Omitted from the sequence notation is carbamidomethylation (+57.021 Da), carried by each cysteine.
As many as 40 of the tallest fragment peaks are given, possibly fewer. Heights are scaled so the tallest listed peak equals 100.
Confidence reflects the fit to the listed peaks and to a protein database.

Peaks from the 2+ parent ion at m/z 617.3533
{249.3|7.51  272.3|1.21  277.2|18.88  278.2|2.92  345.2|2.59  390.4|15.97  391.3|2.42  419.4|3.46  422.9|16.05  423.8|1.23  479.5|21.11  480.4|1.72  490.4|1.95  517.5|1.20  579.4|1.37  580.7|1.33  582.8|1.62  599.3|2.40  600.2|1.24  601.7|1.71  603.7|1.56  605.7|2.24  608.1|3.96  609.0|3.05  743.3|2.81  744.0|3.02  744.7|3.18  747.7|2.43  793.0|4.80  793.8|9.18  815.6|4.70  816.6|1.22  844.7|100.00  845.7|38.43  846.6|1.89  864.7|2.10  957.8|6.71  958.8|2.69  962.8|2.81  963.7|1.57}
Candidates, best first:
1. LYIPGSLAFPR: firm, 99%
Calculated monoisotopic mass: 1232.6917 Da; Bonds covered: 6 of 10; Species: Selaginella moellendorffii; Neutral mass: 1232.692 Da; Residues whose order the peaks leave open: L1-Y2, G5-L7, P10-R11
Peaks accounted for: {"249.3": "a2+", "277.2": "b2+", "390.4": "b3+", "391.3": "b3+ iso1", "419.4": "y3+", "422.9": "y8++", "479.5": "y9++", "744.7": "b7+", "747.7": "y7+", "815.6": "b8+", "816.6": "b8+ iso1", "844.7": "y8+", "845.7": "y8+ iso1", "957.8": "y9+", "958.8": "y9+ iso1", "962.8": "b9+", "963.7": "b9+ iso1"}

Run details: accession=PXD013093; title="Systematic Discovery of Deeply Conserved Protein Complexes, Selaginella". Species of origin: Selaginella moellendorffii. Experimental condition: run type: fraction series; material: green tissue; extract: native protein extract, size exclusion chromatography; fraction: SEC fraction 30. The proteins underwent trypsin digestion. The mass spectrometer used for acquisition was Orbitrap Fusion Lumos. Fragment tolerance: 0.5 m/z.